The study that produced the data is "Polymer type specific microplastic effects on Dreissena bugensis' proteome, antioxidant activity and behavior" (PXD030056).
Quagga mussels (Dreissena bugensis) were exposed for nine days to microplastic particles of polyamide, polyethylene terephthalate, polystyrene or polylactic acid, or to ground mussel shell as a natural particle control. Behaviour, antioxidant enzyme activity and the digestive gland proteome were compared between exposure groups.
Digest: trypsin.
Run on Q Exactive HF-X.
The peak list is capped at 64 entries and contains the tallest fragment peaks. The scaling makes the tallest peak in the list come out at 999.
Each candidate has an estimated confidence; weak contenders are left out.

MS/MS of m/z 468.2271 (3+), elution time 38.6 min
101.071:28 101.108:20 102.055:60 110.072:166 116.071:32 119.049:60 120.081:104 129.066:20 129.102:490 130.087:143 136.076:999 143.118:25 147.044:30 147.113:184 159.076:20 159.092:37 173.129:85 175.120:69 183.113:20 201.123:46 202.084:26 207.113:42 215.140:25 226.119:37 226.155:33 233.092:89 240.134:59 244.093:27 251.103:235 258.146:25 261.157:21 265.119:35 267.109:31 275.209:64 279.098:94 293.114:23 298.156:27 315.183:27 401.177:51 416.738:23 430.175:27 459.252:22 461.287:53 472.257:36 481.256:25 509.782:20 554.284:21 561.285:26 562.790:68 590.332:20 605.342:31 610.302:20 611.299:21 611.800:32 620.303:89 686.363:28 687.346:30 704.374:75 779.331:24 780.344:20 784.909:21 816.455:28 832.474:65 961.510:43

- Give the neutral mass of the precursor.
  1401.659 Da, calculated as (m/z − 1.00728) × 3.

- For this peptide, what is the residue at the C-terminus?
  K = lysine.

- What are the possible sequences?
  YDYEKNEWKK (almost certain, 99%)

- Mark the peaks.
  136.076	Y immonium
129.102	y1-H2O
251.103	a2
147.113	y1
130.087	y1-NH3
279.098	b2
620.303	y9 2+
704.374	y5
562.790	y8 2+
832.474	y6
275.209	y2
102.055	E immonium
240.134	int. EK-H2O
461.287	y3
961.510	y7
159.092	W immonium
472.257	y7-H2O 2+
265.119	int. YE-CO
687.346	y5-NH3
686.363	y5-H2O
430.175	int. NEW
315.183	int. WK
244.093	int. NE
481.256	y7 2+
258.146	int. EK
293.114	int. YE
416.738	y6 2+
554.284	y8-NH3 2+
611.299	y9-H2O 2+
101.108	K immonium
590.332	y4

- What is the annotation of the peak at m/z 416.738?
  Ion y6 2+ is the peak at m/z 416.738: the last 6 residues (KNEWKK), charge 2+.

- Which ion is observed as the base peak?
  That's Y immonium at m/z 136.076, in other words the immonium ion of tyrosine.